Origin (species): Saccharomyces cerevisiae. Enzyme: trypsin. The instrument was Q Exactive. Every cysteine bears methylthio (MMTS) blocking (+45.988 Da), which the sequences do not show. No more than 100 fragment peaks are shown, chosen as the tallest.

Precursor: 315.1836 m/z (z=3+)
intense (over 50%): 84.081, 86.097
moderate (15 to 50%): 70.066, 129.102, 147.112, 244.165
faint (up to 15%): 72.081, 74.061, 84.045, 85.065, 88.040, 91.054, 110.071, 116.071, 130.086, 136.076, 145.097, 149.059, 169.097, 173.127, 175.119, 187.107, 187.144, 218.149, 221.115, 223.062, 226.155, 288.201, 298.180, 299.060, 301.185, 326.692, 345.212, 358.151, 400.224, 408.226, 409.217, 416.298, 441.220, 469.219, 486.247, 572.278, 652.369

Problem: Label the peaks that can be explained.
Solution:
y1+	147.112
y1++	74.061
y2+	244.165
y3+	345.212
y5++	298.180
y6+	652.369
y6++	326.692
y7++	408.226
b4+	486.247
y1-H2O+	129.102
y1-NH3+	130.086
y2-H2O+	226.155
b4-NH3+	469.219
internal-YGH	358.151
internal-GHLT	409.217
imm. P	70.066
imm. K-NH3	84.081
imm. L/I	86.097
imm. H	110.071
imm. Y	136.076

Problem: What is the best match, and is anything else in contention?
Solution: KYGHLTPK 0.99

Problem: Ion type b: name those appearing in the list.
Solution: b4.

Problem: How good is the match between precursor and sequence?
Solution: Using the theoretical m/z of 315.1835, one obtains an error of +0.3 ppm.

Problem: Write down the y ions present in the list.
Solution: y1, y2, y3, y5, y6 and y7.